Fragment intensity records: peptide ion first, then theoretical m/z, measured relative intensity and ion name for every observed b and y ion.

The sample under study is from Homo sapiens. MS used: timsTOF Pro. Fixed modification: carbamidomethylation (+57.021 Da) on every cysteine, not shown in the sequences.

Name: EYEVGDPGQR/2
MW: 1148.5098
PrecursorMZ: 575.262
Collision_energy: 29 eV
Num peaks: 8
293.113 30 b2
422.156 91 b3
457.252 46 y4
572.279 51 y5
629.300 100 y6
693.273 41 b6
728.369 36 y7
857.411 50 y8

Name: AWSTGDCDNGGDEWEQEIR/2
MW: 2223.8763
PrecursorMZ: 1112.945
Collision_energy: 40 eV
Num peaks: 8
288.203 100 y2
417.246 64 y3
503.225 50 b5
545.304 73 y4
674.347 23 y5
860.426 44 y6
1007.352 37 b9
1064.374 46 b10

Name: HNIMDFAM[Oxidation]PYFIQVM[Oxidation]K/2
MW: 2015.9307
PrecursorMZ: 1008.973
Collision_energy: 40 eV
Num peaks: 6
294.148 100 y2
521.275 54 y4
781.428 37 y6
829.366 36 b7
1041.544 32 y8
1188.579 34 y9

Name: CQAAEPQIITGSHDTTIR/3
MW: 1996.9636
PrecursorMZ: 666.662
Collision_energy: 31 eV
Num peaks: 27
289.096 58 b2
360.134 47 b3
415.212 65 y7 2+
431.171 30 b4
490.298 56 y4
494.246 60 y9 2+
550.788 44 y10 2+
560.213 62 b5
605.325 6 y5
607.330 55 y11 2+
657.266 39 b6
671.360 62 y12 2+
719.886 74 y13 2+
742.384 26 y6
784.407 100 y14 2+
785.325 14 b7
819.926 50 y15 2+
829.416 28 y7
855.444 71 y16 2+
886.438 44 y8
898.409 38 b8
919.474 30 y17 2+
987.485 70 y9
1011.493 23 b9
1100.569 87 y10
1213.654 23 y11
1438.765 21 y13

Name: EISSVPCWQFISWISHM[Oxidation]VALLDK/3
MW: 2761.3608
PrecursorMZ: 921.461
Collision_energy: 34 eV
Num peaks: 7
243.134 100 b2
516.266 22 b5
708.371 37 y12 2+
902.477 22 y15 2+
1124.058 34 y18 2+
1173.592 29 y19 2+
1260.624 40 y21 2+

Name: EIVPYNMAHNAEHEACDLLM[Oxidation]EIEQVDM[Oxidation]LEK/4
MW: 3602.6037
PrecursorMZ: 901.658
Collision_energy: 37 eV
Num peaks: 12
243.134 100 b2
342.202 100 b3
504.239 55 y8 2+
536.275 64 y4
651.302 58 y5
750.370 45 y6
878.429 41 y7
949.433 82 y15 2+
1007.471 30 y8
1047.954 74 b18 2+
1178.014 35 b20 2+
1242.535 25 b21 2+

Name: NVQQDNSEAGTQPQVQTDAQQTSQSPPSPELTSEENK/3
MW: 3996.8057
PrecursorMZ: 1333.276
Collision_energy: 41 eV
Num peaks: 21
585.263 30 b5
606.273 100 y5
664.322 91 y12 2+
699.306 64 b6
707.321 65 y6
815.384 65 y15 2+
865.908 71 y16 2+
915.380 20 b8
929.937 34 y17 2+
986.417 41 b9
993.966 86 y18 2+
1043.439 35 b10
1046.500 32 y9
1137.522 48 y21 2+
1251.086 56 y23 2+
1272.545 71 b12
1327.638 31 y12
1363.641 29 y25 2+
1427.671 50 y26 2+
1478.194 39 y27 2+
1629.760 57 y15

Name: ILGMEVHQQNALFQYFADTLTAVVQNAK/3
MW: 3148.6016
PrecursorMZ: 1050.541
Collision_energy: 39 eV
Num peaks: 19
460.251 62 y4
559.320 33 y5
575.787 50 b10 2+
611.306 61 b11 2+
658.388 100 y6
667.848 57 b12 2+
741.382 55 b13 2+
830.473 58 y8
886.943 52 b15 2+
908.466 38 b8
908.467 36 y16 2+
943.557 54 y9
960.477 19 b16 2+
995.996 23 b17 2+
1044.605 46 y10
1150.567 6 b10
1159.632 12 y11
1160.575 36 b20 2+
1609.816 26 b14

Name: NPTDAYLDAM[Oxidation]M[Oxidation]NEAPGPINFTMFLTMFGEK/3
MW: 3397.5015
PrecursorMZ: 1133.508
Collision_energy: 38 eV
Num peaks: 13
499.215 69 b5
611.286 56 y5
662.278 36 b6
712.333 81 y6
775.362 43 b7
825.417 47 y7
890.389 76 b8
915.452 100 y16 2+
950.970 66 y17 2+
972.486 60 y8
1103.526 43 y9
1255.497 50 b11
1450.654 56 y25 2+